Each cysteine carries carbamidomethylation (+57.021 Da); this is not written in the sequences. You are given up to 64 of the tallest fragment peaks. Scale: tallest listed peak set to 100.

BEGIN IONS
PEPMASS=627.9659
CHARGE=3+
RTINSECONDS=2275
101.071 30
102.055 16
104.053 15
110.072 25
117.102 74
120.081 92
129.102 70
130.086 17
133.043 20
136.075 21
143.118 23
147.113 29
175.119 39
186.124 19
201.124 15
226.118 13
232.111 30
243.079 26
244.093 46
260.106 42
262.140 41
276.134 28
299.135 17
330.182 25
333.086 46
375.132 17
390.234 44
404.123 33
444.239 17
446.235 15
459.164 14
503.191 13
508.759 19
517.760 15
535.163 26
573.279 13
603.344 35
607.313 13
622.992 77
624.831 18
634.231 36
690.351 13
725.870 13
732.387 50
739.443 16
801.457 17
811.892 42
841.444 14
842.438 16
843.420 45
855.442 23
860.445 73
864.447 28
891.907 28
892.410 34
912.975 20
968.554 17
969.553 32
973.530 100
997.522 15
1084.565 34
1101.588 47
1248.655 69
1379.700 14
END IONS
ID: VCGDAMFQLQENVKDK
Probability correct: 99%
Mods: only the fixed ones; Elemental formula: C79H128N22O27S2; Monoisotopic mass: 1880.8761 Da; Intensity explained: 65%; Bonds covered: 13 of 15; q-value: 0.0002; Organism: Homo sapiens; Measured neutral mass: 1880.876 Da
Identified fragments:
| m/z | ion |
|---|---|
| 147.11 | y1 |
| 262.14 | y2 |
| 390.23 | y3 |
| 603.34 | y5 |
| 732.39 | y6 |
| 860.45 | y7 |
| 973.53 | y8 |
| 1101.59 | y9 |
| 1248.66 | y10 |
| 624.83 | y10^2+ |
| 1379.70 | y11 |
| 690.35 | y11^2+ |
| 725.87 | y12^2+ |
| 811.89 | y14^2+ |
| 891.91 | y15^2+ |
| 260.11 | b2 |
| 503.19 | b5 |
| 634.23 | b6 |
| 129.10 | y1-18 |
| 130.09 | y1-17 |
| 842.44 | y7-18 |
| 843.42 | y7-17 |
| 1084.57 | y9-17 |
| 232.11 | a2 |
| 244.09 | internal-EN |
| 276.13 | internal-FQ |
| 333.09 | internal-CGD |
| 375.13 | internal-GDAM |
| 404.12 | internal-CGDA |
| 101.07 | imm(Q) |
| 102.06 | imm(E) |
| 104.05 | imm(M) |
| 120.08 | imm(F) |
| 133.04 | imm(C(cam)) |
| 892.41 | y15^2+ iso1 |

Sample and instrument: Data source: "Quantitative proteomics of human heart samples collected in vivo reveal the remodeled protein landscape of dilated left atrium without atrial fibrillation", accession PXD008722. Sample: Homo sapiens. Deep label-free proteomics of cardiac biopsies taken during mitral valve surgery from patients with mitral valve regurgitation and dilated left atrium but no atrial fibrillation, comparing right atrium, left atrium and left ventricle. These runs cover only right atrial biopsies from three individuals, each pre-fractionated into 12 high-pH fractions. Experimental condition: material: right atrium biopsy; clinical group: mitral valve regurgitation; fraction: 11. Digest: trypsin. Instrument used: Q Exactive. Fragmentation used: HCD.